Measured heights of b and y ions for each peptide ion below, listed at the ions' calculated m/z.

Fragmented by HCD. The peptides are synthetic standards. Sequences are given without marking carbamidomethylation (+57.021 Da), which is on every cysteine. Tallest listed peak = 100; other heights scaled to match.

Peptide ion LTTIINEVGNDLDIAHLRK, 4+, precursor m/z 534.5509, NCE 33
147.113	30 y1
215.139	22 b2
316.187	9 b3
369.243	8 y6++
426.756	5 y7++
429.271	12 b4
483.298	12 y8++
540.812	12 y9++
542.355	7 b5
553.357	8 y4
597.833	15 y10++
607.339	6 y16+++
624.394	15 y5
626.344	100 y11++
675.878	22 y12++
737.478	8 y6
740.399	7 y13++
785.440	10 b7
852.505	11 y7

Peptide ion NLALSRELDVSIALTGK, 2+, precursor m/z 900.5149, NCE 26
147.113	13 y1
204.134	44 y2
228.134	4 b2
299.171	4 b3
305.182	58 y3
418.266	37 y4
489.303	42 y5
556.309	4 b10++
599.825	17 b11++
602.387	3 y6
656.367	6 b12++
689.419	23 y7
691.886	48 b13++
784.431	4 b7
788.488	81 y8
798.951	24 b15++
897.515	6 b8
903.515	10 y9
1012.542	100 b9
1111.611	29 b10
1198.643	17 b11
1311.727	29 b12
1382.764	36 b13
1495.848	29 b14
1596.896	18 b15

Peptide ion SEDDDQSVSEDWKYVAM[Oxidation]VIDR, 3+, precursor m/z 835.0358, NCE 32
175.119	32 y1
217.082	100 b2
290.146	10 y2
332.109	42 b3
403.230	11 y3
447.136	15 b4
502.298	11 y4
555.802	12 y9++
562.163	16 b5
648.842	19 y10++
649.334	28 y5
690.221	4 b6
706.356	9 y11++
720.371	42 y6
770.877	6 y12++
777.253	5 b7
814.393	64 y13++
819.439	28 y7
863.927	21 y14++
907.443	50 y15++
971.472	11 y16++
982.503	50 y8
1028.986	17 y17++
1086.499	11 y18++
1110.598	11 y9
1144.013	37 y19++
1296.677	9 y10
1411.704	4 y11
1540.746	3 y12
1627.778	4 y13

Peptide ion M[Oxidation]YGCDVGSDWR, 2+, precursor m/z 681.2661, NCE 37
175.119	13 y1
311.106	14 b2
361.198	100 y2
368.127	7 b3
476.225	2 y3
528.158	1 b4
563.257	3 y4
620.279	25 y5
643.185	1 b5
719.347	23 y6
834.374	11 y7
994.405	8 y8
1051.426	22 y9
1214.490	4 y10

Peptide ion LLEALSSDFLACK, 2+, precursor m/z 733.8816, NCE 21
147.113	15 y1
227.175	61 b2
307.143	21 y2
356.218	31 b3
378.181	28 y3
427.255	57 b4
491.265	12 y4
540.339	47 b5
620.798	20 y11++
627.371	16 b6
638.333	11 y5
677.340	12 y12++
753.360	16 y6
829.430	5 b8
840.392	39 y7
927.424	100 y8
976.499	12 b9
1040.508	37 y9
1089.583	8 b10
1111.545	33 y10
1240.588	42 y11

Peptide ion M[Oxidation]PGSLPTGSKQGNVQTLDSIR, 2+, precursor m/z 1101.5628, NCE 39
175.119	42 y1
245.095	37 b2
302.117	16 b3
375.235	100 y3
389.149	23 b4
490.262	17 y4
603.346	10 y5
679.873	6 y12++
704.394	20 y6
802.424	4 y15++
832.452	14 y7
850.950	19 y16++
931.521	13 y8
1045.564	9 y9
1102.585	53 y10
1230.644	30 y11
1358.739	11 y12
1445.771	11 y13
1502.792	17 y14
1603.840	8 y15
1700.893	74 y16

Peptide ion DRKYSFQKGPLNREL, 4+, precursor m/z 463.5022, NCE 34
132.102	19 y1
200.619	1 b3++
272.135	11 b2
282.150	18 b4++
325.666	6 b5++
370.861	14 b9+++
371.216	24 y6++
399.201	4 b6++
399.727	2 y7++
400.230	37 b3
401.228	8 y10+++
403.212	14 b10+++
417.246	14 y3
430.238	3 y11+++
440.907	2 b11+++
527.277	13 b8++
527.804	13 y9++
531.289	100 y4
555.788	29 b9++
563.294	9 b4
573.969	3 b14+++
601.338	13 y10++
604.315	2 b10++
644.373	43 y5
644.854	21 y11++
650.326	6 b5
660.857	1 b11++
741.425	32 y6
797.394	3 b6
798.447	50 y7
925.453	7 b7
926.542	13 y8
1054.600	1 y9

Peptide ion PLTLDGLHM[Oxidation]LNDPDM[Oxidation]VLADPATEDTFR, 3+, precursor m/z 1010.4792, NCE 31
175.119	5 y1
211.144	12 b2
312.192	10 b3
322.187	1 y2
423.235	8 y3
424.237	3 b8++
425.276	2 b4
468.725	8 y8++
538.262	3 y4
540.303	10 b5
597.324	1 b6
611.318	2 b11++
667.305	3 y5
668.832	10 b12++
710.408	1 b7
768.352	8 y6
774.872	19 b14++
839.389	10 y7
848.389	20 b15++
897.924	9 b16++
936.442	100 y8
994.503	4 b9
1051.469	27 y9
1107.587	4 b10
1122.506	38 y10
1221.630	5 b11
1235.590	27 y11
1334.659	5 y12
1336.657	19 b12
1548.736	2 b14

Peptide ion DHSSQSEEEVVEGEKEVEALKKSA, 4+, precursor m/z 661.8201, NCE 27
177.087	4 y2
253.093	33 b2
273.684	2 y5++
278.112	1 b5++
305.182	9 y3
309.203	11 y6++
321.628	3 b6++
340.125	7 b3
373.724	3 y7++
386.149	4 b7++
423.258	5 y8++
427.157	3 b4
430.242	5 y12+++
433.277	7 y4
450.670	13 b8++
473.256	7 y13+++
487.779	1 y9++
506.279	28 y14+++
515.191	28 b9++
539.302	16 y15+++
546.361	4 y5
551.827	3 y10++
555.216	15 b5
564.726	19 b10++
582.316	10 y16+++
614.260	6 b11++
616.348	3 y11++
617.398	8 y6
625.330	6 y17+++
642.248	12 b6
644.859	57 y12++
668.344	2 y18+++
678.781	2 b12++
697.355	4 y19+++
709.380	80 y13++
740.041	2 y20+++
746.441	7 y7
758.914	100 y14++
769.052	5 y21+++
771.290	19 b7
798.062	16 y22+++
808.449	40 y15++
823.398	2 b22+++
852.408	2 b23+++
872.970	23 y16++
900.333	19 b8
937.491	15 y17++
949.916	3 b17++
1002.013	2 y18++
1014.437	3 b18++
1029.376	32 b9
1045.529	5 y19++
1128.444	13 b10
1227.512	2 b11

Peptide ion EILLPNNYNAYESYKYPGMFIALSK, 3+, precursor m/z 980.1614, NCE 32
147.113	3 y1
234.145	12 y2
243.134	100 b2
347.229	9 y3
356.218	60 b3
418.266	19 y4
469.302	4 b4
482.270	2 y9++
531.350	6 y5
678.419	5 y6
817.418	3 y14++
866.480	3 y8
934.469	2 y16++
963.533	42 y9
991.490	3 y17++
1073.022	2 y18++
1126.597	15 y10
1130.043	3 y19++
1187.065	3 y20++
1235.591	26 y21++
1254.692	6 y11
1292.133	2 y22++
1417.755	3 y12
1504.787	4 y13
1633.829	4 y14
1796.893	3 y15
1867.930	2 y16

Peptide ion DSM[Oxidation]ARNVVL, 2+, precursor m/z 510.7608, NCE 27
132.102	26 y1
203.066	3 b2
231.170	28 y2
330.239	1 y3
346.145	12 b6++
350.102	3 b3
395.679	91 b7++
409.731	1 y7++
421.139	1 b4
445.213	15 b8++
577.240	4 b5
600.383	3 y5
671.420	7 y6
691.283	22 b6
790.351	100 b7
818.455	3 y7
889.420	32 b8